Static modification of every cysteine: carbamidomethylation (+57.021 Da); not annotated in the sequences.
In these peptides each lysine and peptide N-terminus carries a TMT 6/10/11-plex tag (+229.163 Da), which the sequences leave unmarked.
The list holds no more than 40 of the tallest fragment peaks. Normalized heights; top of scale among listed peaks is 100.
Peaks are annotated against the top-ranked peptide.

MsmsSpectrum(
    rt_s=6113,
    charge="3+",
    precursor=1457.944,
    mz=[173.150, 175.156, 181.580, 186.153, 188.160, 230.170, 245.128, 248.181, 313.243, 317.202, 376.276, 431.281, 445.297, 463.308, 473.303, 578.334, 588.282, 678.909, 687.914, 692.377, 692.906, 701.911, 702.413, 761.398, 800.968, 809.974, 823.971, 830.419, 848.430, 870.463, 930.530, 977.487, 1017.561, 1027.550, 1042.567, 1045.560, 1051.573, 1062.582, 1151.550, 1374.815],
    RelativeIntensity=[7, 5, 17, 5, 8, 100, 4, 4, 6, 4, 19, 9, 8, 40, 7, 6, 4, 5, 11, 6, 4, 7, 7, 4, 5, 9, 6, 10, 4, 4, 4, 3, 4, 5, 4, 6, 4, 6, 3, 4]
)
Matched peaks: 376.276 -> y(1), 463.308 -> y(2), 578.334 -> y(3), 692.377 -> y(4), 317.202 -> b(1), 473.303 -> b(2), 1045.560 -> b(8), 701.911 -> b(9)++, 823.971 -> b(11)++, 445.297 -> y(2)-H2O, 761.398 -> y(5)-H3PO4, 848.430 -> y(6)-H3PO4, 870.463 -> b(6)-NH3, 1027.550 -> b(8)-H2O, 692.906 -> b(9)-H2O++, 1051.573 -> b(16)-H3PO4++, 1017.561 -> a(8), 230.170 -> tag ion, 702.413 -> b(9)++ isotope
Putative peptide: SRQGTQASKPFLSS(+79.97)ADNEEDEES(+79.97)S(+79.97)FSS(+79.97)NDSK
Conf.: 0.35
Could also be: SRQGTQASKPFLS(+79.97)SADNEEDEES(+79.97)S(+79.97)FSS(+79.97)NDSK (prob. 0.30); SRQGTQASKPFLSS(+79.97)ADNEEDEES(+79.97)S(+79.97)FS(+79.97)SNDSK (prob. 0.05); SRQGTQASKPFLS(+79.97)SADNEEDEES(+79.97)S(+79.97)FS(+79.97)SNDSK (prob. 0.05)
Neutral mass: 4370.810 Da

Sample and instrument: Material from Plasmodium falciparum 3D7 was analysed. Recorded for this sample: strain: 3D7 DiCre PP7-HA:loxP; material: schizonts (saponin-lysed parasite pellet); medium: RPMI 1640 with Albumax II in human erythrocytes; extract: SMOAC phosphopeptide enrichment, basic reversed-phase fractionation; tmt channels: vehicle (DMSO) vs rapamycin-induced PP7 disruption, 5 each; fraction: fraction 4. Proteins were digested with trypsin. Setup: Orbitrap Eclipse, HCD.